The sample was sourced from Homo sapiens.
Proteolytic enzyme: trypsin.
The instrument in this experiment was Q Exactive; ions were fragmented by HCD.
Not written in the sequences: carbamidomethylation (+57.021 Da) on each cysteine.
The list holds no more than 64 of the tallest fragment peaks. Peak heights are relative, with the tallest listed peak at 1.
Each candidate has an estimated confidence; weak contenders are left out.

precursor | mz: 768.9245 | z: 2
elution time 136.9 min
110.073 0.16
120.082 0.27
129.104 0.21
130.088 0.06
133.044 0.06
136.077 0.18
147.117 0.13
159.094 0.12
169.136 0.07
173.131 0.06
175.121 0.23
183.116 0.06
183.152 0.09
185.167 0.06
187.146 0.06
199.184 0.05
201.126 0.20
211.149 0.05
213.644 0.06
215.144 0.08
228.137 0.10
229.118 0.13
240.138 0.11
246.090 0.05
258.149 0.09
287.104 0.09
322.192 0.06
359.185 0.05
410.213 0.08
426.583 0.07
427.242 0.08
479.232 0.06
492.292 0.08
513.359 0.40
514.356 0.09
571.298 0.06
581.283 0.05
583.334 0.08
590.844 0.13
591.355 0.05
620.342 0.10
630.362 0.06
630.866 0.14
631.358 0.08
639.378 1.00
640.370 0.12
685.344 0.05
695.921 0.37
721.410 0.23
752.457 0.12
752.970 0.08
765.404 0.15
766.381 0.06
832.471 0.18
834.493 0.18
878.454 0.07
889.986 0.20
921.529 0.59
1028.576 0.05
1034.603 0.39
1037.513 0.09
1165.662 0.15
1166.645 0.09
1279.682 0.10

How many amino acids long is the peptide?
Residues: 14.

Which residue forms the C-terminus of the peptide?
R (arginine).

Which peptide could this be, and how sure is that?
1. GSINMLSLTQGLFR - 99%

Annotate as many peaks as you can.
175.121 = y1 +R, 322.192 = y2 +F, 492.292 = y4 +GL, 721.410 = y6 +TQ, 834.493 = y7 +L, 921.529 = y8 +S, 1034.603 = y9 +L, 1165.662 = y10 +M, 583.334 = y10++, 1279.682 = y11 +N, 258.149 = b3 +GSI, 631.358 = y11-H2O++, 240.138 = b3-H2O, 685.344 = b7-H2O, 120.082 = immonium F

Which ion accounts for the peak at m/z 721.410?
At m/z 721.410 the ion is y6, which denotes the last 6 residues (TQGLFR), charge 1+.

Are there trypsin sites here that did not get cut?
None present.